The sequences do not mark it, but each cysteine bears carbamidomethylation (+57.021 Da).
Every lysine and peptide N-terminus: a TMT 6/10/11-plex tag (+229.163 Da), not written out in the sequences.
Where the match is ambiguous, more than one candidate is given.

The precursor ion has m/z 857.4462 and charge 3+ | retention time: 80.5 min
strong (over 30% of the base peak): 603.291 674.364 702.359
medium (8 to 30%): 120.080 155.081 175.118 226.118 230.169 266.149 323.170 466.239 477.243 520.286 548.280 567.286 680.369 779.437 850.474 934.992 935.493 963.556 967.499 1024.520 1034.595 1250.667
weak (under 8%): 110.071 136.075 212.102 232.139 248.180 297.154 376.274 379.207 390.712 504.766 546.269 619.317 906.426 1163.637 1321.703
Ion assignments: y1 +R 175.118 | y2 +G 232.139 | y3 +F 379.207 | y4 +S 466.239 | y5 +T 567.286 | y6 +L 680.369 | y7 +V 779.437 | y8 +A 850.474 | y9 +L 963.556 | y10 +A 1034.595 | y11 +E 1163.637 | y12 +S 1250.667 | y13 +A 1321.703 | y20++ 934.992 | b4 546.269 | b5 +G 603.291 | b6 +V 702.359 | b9 +PPA 967.499 | b10 +G 1024.520 | a6 674.364 | GP internal 155.081 | GPG internal 212.102 | PAG internal 226.118 | PPA internal 266.149 | PGAA internal 297.154 | PPAG internal 323.170 | PPAGPG internal 477.243 | immonium F 120.080 | cleaved tag 230.169 | y20++ isotope 935.493
Putative peptide: DGGSGVPPAGPGAASEALAVLTSFGR, probability 99%
Elemental formula: C109[13C]4H181N30[15N]O37; Monoisotopic mass: 2569.3339 Da; Explained intensity: 88%; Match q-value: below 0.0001; Taxon: Mus musculus; Measured neutral mass: 2569.317 Da; Residues the ladder does not order: D1-S4, P7-A9, P11-A13

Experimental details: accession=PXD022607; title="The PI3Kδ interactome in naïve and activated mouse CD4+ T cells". The origin of the sample is Mus musculus. Peptides were generated by digestion with trypsin. Setup: Q Exactive Plus, HCD.